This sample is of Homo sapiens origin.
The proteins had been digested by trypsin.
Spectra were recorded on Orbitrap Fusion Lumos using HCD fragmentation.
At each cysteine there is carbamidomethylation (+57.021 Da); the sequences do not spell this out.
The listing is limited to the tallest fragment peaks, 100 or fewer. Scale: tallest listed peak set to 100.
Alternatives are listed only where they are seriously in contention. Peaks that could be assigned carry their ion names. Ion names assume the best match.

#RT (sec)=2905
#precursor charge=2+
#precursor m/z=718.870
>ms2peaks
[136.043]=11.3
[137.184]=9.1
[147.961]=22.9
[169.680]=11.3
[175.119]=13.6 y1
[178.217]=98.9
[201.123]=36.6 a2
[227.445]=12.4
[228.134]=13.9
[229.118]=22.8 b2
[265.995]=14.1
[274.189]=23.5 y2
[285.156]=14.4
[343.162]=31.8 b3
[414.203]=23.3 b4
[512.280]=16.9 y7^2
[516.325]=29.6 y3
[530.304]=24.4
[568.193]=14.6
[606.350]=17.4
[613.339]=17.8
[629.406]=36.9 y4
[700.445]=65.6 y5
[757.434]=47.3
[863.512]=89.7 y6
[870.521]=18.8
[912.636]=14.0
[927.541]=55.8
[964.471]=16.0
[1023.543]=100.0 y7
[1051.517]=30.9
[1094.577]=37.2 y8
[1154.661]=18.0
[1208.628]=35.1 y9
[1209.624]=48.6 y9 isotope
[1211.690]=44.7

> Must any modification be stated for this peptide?
Yes. To report: a diglycine remnant of ubiquitin on K9.

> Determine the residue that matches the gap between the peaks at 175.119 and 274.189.
A residue mass of 99.068, that of valine (V), matches the observed gap of 99.070.

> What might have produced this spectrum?
VENACYALK[+114.0429]VR
Estimated confidence: 99%

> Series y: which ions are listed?
y1, y2, y3, y4, y5, y6, y7, y8 and y9.

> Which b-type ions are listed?
b2, b3 and b4.